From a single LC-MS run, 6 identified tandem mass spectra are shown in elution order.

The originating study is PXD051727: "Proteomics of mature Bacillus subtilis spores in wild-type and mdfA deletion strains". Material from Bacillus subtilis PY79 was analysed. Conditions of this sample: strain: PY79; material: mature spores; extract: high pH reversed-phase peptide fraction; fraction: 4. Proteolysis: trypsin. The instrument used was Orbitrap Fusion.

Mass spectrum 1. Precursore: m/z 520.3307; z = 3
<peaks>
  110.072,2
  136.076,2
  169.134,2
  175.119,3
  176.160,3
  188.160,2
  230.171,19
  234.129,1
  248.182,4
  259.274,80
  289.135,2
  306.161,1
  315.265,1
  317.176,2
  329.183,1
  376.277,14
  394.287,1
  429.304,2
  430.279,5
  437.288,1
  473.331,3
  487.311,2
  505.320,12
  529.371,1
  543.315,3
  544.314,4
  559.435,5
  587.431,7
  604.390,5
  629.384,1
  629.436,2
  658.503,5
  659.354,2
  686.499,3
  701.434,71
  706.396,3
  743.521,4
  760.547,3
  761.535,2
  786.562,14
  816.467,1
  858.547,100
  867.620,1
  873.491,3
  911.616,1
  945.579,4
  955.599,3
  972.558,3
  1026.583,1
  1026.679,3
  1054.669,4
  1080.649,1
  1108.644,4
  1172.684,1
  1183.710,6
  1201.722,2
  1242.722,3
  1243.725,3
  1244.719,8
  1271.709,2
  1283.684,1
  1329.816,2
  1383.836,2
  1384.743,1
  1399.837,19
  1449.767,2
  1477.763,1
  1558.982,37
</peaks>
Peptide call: [+229.1629]-K[+229.1629]VGDPVEK[+229.1629] 0.99
Intensity explained: 45%; Protein match: Dihydrolipoyllysine-residue acetyltransferase component of acetoin cleaving system (acoC, O31550); Measured neutral mass: 1557.970 Da
Assignments: 376.277 -> y1; 505.320 -> y2; 604.390 -> y3; 816.467 -> y5; 873.491 -> y6; 972.558 -> y7; 587.431 -> b1; 686.499 -> b2; 743.521 -> b3; 858.547 -> b4; 955.599 -> b5; 1054.669 -> b6; 1183.710 -> b7; 487.311 -> y2-H2O; 559.435 -> a1; 658.503 -> a2; 1026.679 -> a6; 1558.982 -> prec; 230.171 -> whole tag

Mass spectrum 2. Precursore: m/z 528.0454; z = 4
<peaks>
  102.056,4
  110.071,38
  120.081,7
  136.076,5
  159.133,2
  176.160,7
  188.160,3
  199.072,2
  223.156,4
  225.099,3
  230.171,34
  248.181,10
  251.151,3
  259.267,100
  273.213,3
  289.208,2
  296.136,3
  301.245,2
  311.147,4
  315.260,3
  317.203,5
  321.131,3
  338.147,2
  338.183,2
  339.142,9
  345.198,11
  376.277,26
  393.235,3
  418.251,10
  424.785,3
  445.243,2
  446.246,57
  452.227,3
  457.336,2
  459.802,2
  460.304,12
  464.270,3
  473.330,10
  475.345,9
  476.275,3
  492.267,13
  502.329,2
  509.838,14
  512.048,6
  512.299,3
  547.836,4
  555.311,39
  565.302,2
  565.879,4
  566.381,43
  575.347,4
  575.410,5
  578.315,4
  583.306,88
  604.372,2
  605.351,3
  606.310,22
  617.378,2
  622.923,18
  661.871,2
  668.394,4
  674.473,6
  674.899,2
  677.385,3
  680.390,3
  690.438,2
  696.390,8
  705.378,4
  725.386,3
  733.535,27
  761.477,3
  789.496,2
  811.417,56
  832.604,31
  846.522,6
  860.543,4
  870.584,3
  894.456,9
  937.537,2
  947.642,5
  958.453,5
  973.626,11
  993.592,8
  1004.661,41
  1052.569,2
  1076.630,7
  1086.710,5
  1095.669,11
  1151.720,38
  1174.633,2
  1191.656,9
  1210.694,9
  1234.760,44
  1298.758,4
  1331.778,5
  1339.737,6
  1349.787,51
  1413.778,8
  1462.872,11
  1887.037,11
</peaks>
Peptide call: [+229.1629]-SEHLDM[+15.9949]FGDK[+229.1629]VK[+229.1629] 0.99
Intensity explained: 56%; Protein match: Pyruvate carboxylase (pyc, Q9KWU4); Measured neutral mass: 2108.152 Da
Assignments: 376.277 -> y1; 475.345 -> y2; 832.604 -> y3; 1004.661 -> y5; 1151.720 -> y6; 1298.758 -> y7; 1413.778 -> y8; 555.311 -> y10^3; 317.203 -> b1; 446.246 -> b2; 583.306 -> b3; 696.390 -> b4; 811.417 -> b5; 958.453 -> b6; 457.336 -> y2-H2O; 1234.760 -> y7-CH4SO; 1349.787 -> y8-CH4SO; 1462.872 -> y9-CH4SO; 894.456 -> b6-CH4SO; 289.208 -> a1; 418.251 -> a2; 668.394 -> a4; 512.048 -> prec-CH4SO^4; 223.156 -> int HL-CO; 251.151 -> int HL; 677.385 -> int FGDK[+229.1629]; 102.056 -> E immonium; 110.071 -> H immonium; 120.081 -> F immonium; 230.171 -> whole tag; 512.299 -> prec-CH4SO^4 13C

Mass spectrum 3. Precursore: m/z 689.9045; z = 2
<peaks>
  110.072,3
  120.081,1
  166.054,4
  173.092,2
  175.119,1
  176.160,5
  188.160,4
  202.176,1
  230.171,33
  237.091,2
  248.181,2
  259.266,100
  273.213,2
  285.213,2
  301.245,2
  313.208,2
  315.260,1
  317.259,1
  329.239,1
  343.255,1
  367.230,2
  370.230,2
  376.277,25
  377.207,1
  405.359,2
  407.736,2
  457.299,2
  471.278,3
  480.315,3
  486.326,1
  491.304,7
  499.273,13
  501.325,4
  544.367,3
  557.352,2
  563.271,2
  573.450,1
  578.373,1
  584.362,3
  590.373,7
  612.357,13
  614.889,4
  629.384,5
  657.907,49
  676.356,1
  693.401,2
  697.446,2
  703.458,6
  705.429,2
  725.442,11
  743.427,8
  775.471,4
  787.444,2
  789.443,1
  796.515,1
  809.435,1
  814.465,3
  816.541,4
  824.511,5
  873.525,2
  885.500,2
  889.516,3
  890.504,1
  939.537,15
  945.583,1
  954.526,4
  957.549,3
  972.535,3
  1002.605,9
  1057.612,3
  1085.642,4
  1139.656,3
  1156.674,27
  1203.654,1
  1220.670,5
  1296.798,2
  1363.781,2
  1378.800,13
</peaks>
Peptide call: [+229.1629]-M[+15.9949]GEIIVDK[+229.1629] 0.90
Intensity explained: 45%; Protein match: NADH dehydrogenase (ahpF, P42974); Measured neutral mass: 1377.794 Da
Assignments: 376.277 -> y1; 491.304 -> y2; 590.373 -> y3; 703.458 -> y4; 816.541 -> y5; 945.583 -> y6; 1002.605 -> y7; 377.207 -> b1; 563.271 -> b3; 676.356 -> b4; 789.443 -> b5; 370.230 -> b2-CH4SO; 499.273 -> b3-CH4SO; 612.357 -> b4-CH4SO; 725.442 -> b5-CH4SO; 824.511 -> b6-CH4SO; 939.537 -> b7-CH4SO; 657.907 -> prec-CH4SO^2; 1378.800 -> prec; 230.171 -> whole tag

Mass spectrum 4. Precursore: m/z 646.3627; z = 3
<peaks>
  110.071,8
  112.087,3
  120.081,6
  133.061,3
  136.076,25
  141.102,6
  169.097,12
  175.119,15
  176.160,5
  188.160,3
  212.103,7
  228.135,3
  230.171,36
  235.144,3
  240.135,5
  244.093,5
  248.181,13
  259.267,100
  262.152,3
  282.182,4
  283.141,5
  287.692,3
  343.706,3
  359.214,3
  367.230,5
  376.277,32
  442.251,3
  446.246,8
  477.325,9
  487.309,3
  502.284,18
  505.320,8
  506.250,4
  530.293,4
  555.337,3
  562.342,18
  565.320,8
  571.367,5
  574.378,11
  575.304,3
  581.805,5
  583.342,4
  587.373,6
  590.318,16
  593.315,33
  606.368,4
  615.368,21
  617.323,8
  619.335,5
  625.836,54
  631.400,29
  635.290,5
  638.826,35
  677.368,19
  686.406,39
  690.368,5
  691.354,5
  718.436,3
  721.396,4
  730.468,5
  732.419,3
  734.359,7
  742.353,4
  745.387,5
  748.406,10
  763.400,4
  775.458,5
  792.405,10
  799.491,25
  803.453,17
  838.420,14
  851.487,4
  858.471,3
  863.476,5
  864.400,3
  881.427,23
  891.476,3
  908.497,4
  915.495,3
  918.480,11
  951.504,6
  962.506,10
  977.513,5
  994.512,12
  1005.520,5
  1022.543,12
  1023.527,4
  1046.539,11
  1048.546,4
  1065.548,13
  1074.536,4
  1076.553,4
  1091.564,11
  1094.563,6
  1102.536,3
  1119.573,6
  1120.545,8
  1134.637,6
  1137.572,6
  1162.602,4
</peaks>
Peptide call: [+229.1629]-SANIALINYADGEK[+229.1629] 0.99
Intensity explained: 26%; Protein match: Large ribosomal subunit protein uL2 (rplB, P42919); Measured neutral mass: 1936.066 Da
Assignments: 376.277 -> y1; 505.320 -> y2; 562.342 -> y3; 677.368 -> y4; 748.406 -> y5; 502.284 -> b3; 615.368 -> b4; 686.406 -> b5; 799.491 -> b6; 487.309 -> y2-H2O; 587.373 -> a4; 244.093 -> int ADG; 136.076 -> Y immonium; 230.171 -> whole tag
Further peaks fit a co-eluting peptide: [+229.1629]-ESFPLNQYVGPTK[+229.1629], 3+, precursor 646.70. Ions: 446.246 -> b2; 477.325 -> y2; 574.378 -> y3; 593.315 -> b3; 631.400 -> y4; 690.368 -> b4; 730.468 -> y5; 803.453 -> b5

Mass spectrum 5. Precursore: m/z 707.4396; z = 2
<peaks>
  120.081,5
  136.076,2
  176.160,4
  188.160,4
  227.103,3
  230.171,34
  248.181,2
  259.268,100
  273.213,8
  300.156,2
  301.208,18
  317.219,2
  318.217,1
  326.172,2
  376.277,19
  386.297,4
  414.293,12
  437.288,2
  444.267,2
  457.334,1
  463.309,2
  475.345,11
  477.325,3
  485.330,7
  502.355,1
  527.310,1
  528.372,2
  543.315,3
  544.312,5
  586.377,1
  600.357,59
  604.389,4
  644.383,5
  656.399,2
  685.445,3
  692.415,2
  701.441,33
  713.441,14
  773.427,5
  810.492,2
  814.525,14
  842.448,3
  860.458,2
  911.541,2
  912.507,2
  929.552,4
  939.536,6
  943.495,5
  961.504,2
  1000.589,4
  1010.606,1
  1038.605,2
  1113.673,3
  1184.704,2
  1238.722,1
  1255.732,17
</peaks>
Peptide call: [+229.1629]-ALADLPEVK[+229.1629] 0.99
Intensity explained: 59%; Protein match: Fe-S protein maturation auxiliary factor YitW (yitW, P70949); Measured neutral mass: 1412.865 Da
Assignments: 376.277 -> y1; 475.345 -> y2; 604.389 -> y3; 701.441 -> y4; 814.525 -> y5; 929.552 -> y6; 1000.589 -> y7; 1113.673 -> y8; 301.208 -> b1; 414.293 -> b2; 485.330 -> b3; 600.357 -> b4; 713.441 -> b5; 810.492 -> b6; 939.536 -> b7; 1038.605 -> b8; 586.377 -> y3-H2O; 911.541 -> y6-H2O; 273.213 -> a1; 386.297 -> a2; 457.334 -> a3; 685.445 -> a5; 1010.606 -> a8; 227.103 -> int PE; 300.156 -> int LAD; 326.172 -> int DLP; 230.171 -> whole tag
Further peaks fit a co-eluting peptide: [+229.1629]-DVTVESTFVGYSQTK[+229.1629], 3+, precursor 707.05. Ions: 444.267 -> b2; 477.325 -> y2; 644.383 -> b4; 692.415 -> y4; 773.427 -> b5; 860.458 -> b6; 912.507 -> y6; 961.504 -> b7

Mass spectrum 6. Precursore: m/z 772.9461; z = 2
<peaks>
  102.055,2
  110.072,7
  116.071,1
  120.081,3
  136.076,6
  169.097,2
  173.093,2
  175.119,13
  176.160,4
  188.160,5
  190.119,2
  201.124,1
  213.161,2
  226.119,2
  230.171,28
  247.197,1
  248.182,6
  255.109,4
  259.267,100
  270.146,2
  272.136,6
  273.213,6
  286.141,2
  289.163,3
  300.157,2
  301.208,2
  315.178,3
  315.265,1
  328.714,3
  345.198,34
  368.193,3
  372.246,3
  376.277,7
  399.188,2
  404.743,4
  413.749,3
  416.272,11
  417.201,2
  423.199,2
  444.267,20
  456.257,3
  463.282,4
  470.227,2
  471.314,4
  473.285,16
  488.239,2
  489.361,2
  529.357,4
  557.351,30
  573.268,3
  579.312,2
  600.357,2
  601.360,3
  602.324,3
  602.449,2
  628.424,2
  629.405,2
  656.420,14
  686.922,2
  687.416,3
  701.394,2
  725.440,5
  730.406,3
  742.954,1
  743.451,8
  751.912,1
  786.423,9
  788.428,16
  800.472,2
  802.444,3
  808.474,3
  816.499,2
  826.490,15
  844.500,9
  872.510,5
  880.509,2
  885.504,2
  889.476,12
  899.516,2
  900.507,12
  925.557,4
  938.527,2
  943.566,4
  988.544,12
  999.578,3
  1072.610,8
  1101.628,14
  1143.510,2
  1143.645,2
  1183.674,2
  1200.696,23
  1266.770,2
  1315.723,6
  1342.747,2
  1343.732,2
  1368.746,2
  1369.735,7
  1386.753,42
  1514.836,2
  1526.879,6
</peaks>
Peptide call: [+229.1629]-DVLVSTVEALNR 0.99
Intensity explained: 47%; Protein match: Protein translocase subunit SecDF (secDF, O32047); Measured neutral mass: 1543.878 Da
Assignments: 175.119 -> y1; 289.163 -> y2; 473.285 -> y4; 602.324 -> y5; 701.394 -> y6; 802.444 -> y7; 889.476 -> y8; 988.544 -> y9; 1101.628 -> y10; 1200.696 -> y11; 345.198 -> b1; 444.267 -> b2; 557.351 -> b3; 656.420 -> b4; 743.451 -> b5; 844.500 -> b6; 943.566 -> b7; 1072.610 -> b8; 1143.645 -> b9; 272.136 -> y2-NH3; 456.257 -> y4-NH3; 1183.674 -> y11-NH3; 725.440 -> b5-H2O; 826.490 -> b6-H2O; 925.557 -> b7-H2O; 416.272 -> a2; 529.357 -> a3; 628.424 -> a4; 201.124 -> int TV; 213.161 -> int VL; 300.157 -> int VEA; 417.201 -> int STVE; 102.055 -> E immonium; 230.171 -> whole tag